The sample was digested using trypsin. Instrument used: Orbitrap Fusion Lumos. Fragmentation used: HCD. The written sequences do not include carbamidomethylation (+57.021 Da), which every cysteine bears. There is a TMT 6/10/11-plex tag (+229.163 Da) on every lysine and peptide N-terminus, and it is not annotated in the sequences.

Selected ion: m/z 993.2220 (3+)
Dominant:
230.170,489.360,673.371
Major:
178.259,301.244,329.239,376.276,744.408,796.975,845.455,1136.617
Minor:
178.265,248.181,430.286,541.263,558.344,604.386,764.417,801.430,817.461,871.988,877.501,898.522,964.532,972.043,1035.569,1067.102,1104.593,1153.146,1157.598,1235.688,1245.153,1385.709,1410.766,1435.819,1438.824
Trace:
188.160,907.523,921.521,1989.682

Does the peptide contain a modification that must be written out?
No, none to report.

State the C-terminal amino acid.
Lysine, K.

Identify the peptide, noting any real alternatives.
VTQDATPGSALDKVTASLCDLK
Chance of being right: 99%

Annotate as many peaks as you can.
mz,ion
230.170,intact tag
301.244,a1
329.239,b1
376.276,y1
430.286,b2
489.360,y2
541.263,int PGSALD
558.344,b3
604.386,y3
673.371,b4
744.408,b5
764.417,y4
796.975,y10++
817.461,a6
845.455,b6
871.988,b13++
877.501,y5
921.521,b14++
964.532,y6
972.043,b15++
1035.569,y7
1067.102,y16++
1136.617,y8
1153.146,y18++
1157.598,b10
1235.688,y9
1245.153,b20++
1385.709,b12